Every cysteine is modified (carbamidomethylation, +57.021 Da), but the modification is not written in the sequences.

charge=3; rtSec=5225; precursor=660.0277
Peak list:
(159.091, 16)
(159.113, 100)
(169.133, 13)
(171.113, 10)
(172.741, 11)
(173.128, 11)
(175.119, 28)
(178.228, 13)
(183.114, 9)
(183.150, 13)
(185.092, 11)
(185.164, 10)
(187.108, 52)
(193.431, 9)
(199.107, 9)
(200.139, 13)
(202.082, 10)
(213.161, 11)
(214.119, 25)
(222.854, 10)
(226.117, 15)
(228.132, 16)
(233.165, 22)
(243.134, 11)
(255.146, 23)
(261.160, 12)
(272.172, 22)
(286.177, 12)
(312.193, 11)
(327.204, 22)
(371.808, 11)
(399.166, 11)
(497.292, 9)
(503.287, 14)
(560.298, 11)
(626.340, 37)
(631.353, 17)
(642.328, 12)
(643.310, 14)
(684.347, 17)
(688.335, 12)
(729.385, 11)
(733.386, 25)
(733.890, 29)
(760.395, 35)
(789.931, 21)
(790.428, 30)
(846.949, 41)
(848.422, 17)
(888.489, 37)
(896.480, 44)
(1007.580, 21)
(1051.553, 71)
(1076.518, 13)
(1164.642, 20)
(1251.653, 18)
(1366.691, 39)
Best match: SVVNLVDSIYKEQLNTR
Match confidence: 99%
PTMs: none | Chemical formula: C86H144N24O29 | Calculated monoisotopic mass: 1977.0531 Da | Mass error: +4.1 ppm | Share of listed intensity explained: 66% | Backbone bonds with an ion: 13 of 16 | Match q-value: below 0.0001 | From protein: Disintegrin and metalloproteinase domain-containing protein 23 (Adam23, Q9R1V7)
Peak labels: 159.113 -> a2+; 175.119 -> y1+; 185.164 -> int LV-CO; 187.108 -> b2+; 200.139 -> int NL-CO; 213.161 -> int LV; 214.119 -> int VN; 228.132 -> int NL; 286.177 -> b3+; 327.204 -> int VNL; 503.287 -> y4+; 626.340 -> y10++; 631.353 -> y5+; 729.385 -> b13-H2O++; 733.386 -> y12++; 733.890 -> y12++ iso1; 760.395 -> y6+; 789.931 -> y13++; 790.428 -> y13++ iso1; 846.949 -> y14++; 888.489 -> y7+; 896.480 -> y15++; 1051.553 -> y8+; 1164.642 -> y9+; 1251.653 -> y10+; 1366.691 -> y11+

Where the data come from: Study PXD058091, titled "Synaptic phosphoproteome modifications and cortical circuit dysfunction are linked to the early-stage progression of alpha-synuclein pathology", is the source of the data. Sample species: Mus musculus. Protease: trypsin. Peptides were fragmented with HCD and the spectra were recorded on Orbitrap Fusion Lumos.